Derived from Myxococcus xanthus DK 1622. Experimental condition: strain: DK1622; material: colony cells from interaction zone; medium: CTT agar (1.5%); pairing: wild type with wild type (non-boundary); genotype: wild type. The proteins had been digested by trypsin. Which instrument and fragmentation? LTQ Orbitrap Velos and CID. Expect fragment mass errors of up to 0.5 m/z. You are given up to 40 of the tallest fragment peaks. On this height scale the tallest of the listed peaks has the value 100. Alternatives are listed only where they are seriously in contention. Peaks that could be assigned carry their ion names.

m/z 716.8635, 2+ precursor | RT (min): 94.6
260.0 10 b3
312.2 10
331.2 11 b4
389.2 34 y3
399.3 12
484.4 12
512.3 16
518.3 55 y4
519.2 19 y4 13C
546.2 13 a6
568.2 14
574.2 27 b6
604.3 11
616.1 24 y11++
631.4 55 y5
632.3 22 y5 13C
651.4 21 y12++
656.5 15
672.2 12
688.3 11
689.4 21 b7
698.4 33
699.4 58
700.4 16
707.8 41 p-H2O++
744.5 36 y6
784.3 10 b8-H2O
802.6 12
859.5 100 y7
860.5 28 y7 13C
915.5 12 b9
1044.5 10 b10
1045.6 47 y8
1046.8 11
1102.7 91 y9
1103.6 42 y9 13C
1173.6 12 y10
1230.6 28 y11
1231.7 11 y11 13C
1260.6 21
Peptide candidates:
1. MAGAGWDILETLR (99%)
Modifications: none
Molecular formula: C63H101N17O19S
Monoisotopic mass: 1431.7180 Da
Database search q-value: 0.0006
Protein match: DUF1302 domain-containing protein (MXAN_2659, Q1D8Z5)
Protein's organism: Myxococcus xanthus
Measured neutral mass: 1431.712 Da
Cleavage: one end was not made by the enzyme
Order not fixed by the main ion series: T11-R13